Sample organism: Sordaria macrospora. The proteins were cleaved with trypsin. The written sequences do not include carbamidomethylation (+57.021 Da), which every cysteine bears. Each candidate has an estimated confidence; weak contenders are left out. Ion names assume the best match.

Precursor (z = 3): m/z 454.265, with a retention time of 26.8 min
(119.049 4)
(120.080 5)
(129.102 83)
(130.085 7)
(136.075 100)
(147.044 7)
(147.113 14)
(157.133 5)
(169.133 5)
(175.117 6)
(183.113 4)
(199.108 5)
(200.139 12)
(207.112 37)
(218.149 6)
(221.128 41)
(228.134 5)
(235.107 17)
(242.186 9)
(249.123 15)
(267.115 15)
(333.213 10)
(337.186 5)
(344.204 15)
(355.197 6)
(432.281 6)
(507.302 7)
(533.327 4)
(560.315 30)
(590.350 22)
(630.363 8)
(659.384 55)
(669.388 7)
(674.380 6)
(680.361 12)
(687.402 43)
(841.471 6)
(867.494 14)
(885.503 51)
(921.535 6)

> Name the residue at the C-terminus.
Lysine (K)

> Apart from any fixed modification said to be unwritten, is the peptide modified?
None to report.

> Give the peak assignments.
y1 147.113; y3 333.213; y4 432.281; y5 533.327; y6 590.350; y7 687.402; y7 2+ 344.204; y9 885.503; y10 2+ 507.302; b2 235.107; b6 674.380; y1-H2O 129.102; y1-NH3 130.085; y7-H2O 669.388; y9-H2O 867.494; a2 207.112; int. PT 199.108; int. LK 242.186; int. PGTV 355.197; Imm-Y 136.075

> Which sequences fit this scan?
YALKPTPGTVSVK
Confidence: confident
Other contenders: none close

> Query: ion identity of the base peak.
That peak, m/z 136.075, is Imm-Y: the immonium ion of tyrosine.

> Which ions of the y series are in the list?
y1, y3, y4, y5, y6, y7, y9 and y10.